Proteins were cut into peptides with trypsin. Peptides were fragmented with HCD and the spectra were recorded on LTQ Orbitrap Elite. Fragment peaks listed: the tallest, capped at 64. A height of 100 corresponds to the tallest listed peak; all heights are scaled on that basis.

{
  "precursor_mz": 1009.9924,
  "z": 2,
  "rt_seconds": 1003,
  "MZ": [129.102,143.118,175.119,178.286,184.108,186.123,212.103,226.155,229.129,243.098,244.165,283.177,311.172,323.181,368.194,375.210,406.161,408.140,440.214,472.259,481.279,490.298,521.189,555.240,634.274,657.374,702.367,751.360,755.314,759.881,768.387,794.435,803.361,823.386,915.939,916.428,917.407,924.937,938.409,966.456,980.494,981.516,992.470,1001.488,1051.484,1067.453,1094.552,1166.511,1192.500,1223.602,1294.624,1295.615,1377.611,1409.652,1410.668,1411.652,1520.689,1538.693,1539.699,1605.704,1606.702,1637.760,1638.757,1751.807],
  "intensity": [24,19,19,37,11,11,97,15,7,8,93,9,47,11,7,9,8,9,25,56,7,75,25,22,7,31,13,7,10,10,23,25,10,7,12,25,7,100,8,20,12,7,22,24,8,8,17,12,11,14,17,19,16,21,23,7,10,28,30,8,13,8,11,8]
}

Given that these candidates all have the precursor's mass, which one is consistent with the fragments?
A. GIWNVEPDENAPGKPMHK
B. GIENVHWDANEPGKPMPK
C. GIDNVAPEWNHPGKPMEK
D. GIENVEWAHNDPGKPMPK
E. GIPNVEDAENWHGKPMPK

Final answer: E, GIPNVEDAENWHGKPMPK. Tally of matched b and y ions: 3 for A, 5 for B, 2 for C, 5 for D and 15 for E.

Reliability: near certain
Interpreted peaks:
244.165 → y2+
375.210 → y3+
472.259 → y4+
657.374 → y6+
794.435 → y7+
980.494 → y8+
1094.552 → y9+
1223.602 → y10+
1294.624 → y11+
1409.652 → y12+
1538.693 → y13+
1637.760 → y14+
1751.807 → y15+
924.937 → y16++
481.279 → b5+
129.102 → y1-H2O+
226.155 → y2-H2O+
1520.689 → y13-H2O+
915.939 → y16-H2O++
916.428 → y16-NH3++
143.118 → a2+
1001.488 → precursor-NH3++
184.108 → PN-CO internal
186.123 → GK internal
212.103 → PN internal
283.177 → GKP internal
311.172 → PNV internal
323.181 → HGK internal
440.214 → PNVE internal
555.240 → PNVED internal
1539.699 → y13+ 13C
1638.757 → y14+ 13C